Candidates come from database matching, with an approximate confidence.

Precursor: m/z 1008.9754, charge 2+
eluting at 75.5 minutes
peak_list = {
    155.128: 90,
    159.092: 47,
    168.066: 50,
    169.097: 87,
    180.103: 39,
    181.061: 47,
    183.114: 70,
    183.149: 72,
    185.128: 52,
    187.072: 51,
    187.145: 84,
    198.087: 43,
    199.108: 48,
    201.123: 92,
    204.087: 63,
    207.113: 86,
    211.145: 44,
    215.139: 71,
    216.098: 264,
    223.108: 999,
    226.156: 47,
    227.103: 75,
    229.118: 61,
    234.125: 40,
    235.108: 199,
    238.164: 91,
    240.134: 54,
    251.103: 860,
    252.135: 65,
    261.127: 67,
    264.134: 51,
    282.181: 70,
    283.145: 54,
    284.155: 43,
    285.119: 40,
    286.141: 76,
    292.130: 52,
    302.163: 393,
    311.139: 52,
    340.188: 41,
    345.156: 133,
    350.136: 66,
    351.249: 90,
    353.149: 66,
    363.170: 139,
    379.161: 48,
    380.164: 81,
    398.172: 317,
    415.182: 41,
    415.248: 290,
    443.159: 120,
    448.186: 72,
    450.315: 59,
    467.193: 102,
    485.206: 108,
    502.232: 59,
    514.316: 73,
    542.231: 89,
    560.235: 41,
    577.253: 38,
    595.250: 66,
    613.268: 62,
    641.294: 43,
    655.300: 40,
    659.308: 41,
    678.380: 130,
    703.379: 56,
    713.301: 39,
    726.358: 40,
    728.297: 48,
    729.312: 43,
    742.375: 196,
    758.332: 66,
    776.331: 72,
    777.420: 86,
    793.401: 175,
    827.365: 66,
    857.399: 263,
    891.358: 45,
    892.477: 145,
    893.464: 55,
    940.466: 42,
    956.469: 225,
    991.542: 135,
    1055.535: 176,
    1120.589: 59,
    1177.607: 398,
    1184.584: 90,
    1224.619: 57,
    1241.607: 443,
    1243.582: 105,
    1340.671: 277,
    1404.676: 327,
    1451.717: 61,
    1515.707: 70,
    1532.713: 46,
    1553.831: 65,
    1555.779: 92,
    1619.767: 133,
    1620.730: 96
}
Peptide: SYFSQYGEVVDC[+125.0477]VIM[+15.9949]K[+8.0142] [90%]
Species: Homo sapiens; Measured neutral mass: 2015.936 Da
Annotation: y(1) (155.128); y(2) (302.163); y(3) (415.248); y(4) (514.316); y(5) (742.375); y(6) (857.399); y(7) (956.469); y(8) (1055.535); y(9) (1184.584); y(10) (1241.607); y(11) (1404.676); y(12) (1532.713); y(13) (1619.767); b(2) (251.103); b(3) (398.172); b(4) (485.206); b(5) (613.268); b(6) (776.331); y(2)-64 (238.164); y(2)-18 (284.155); y(3)-64 (351.249); y(4)-64 (450.315); y(5)-64 (678.380); y(6)-64 (793.401); y(7)-64 (892.477); y(8)-64 (991.542); y(9)-64 (1120.589); y(10)-64 (1177.607); y(11)-64 (1340.671); y(12)-17 (1515.707); b(3)-18 (380.164); b(4)-18 (467.193); b(5)-18 (595.250); a(2) (223.108); int. GE (187.072); int. SQ-18 (198.087); int. EV-28 (201.123); int. FS-28 (207.113); int. SQ (216.098); int. EV (229.118); int. FS (235.108); int. IM[+15.9949] (261.127); int. QY-28 (264.134); int. YF-28 (283.145); int. GEV (286.141); int. QY (292.130); int. YF (311.139); int. FSQ-18 (345.156); int. YGE (350.136); int. FSQ (363.170); int. SQY (379.161); int. VDC[+125.0477] (443.159); int. VVDC[+125.0477] (542.231)

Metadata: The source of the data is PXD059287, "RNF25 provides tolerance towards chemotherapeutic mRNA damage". The sample derives from Homo sapiens. Experimental condition: strain: HAP1; material: cells; dose: 5 µM; time: 4 hours; extract: diGly (ubiquitin remnant) peptide enrichment. Digestion of the proteins employed trypsin. Spectra were recorded on Q Exactive Plus using HCD fragmentation.